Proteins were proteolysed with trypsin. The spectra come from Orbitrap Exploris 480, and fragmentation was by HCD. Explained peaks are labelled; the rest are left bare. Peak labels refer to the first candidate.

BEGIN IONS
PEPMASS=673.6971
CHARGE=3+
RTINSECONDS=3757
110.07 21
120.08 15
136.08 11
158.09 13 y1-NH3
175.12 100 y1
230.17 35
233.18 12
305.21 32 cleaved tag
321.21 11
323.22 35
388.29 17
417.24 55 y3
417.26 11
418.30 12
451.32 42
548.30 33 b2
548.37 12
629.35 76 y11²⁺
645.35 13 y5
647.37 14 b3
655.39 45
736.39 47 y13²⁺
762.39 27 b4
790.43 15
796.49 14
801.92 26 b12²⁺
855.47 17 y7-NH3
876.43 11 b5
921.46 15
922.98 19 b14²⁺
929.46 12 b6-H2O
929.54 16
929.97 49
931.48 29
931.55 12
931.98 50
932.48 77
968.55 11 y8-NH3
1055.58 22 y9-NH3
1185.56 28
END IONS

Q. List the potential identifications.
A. [TMTpro]-QDVDNASLARLDLER
Conf.: very high, 99%
Could also be: none found

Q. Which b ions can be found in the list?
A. b2, b3, b4, b5, b12 and b14.

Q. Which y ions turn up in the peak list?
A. y1, y3, y5, y11 and y13.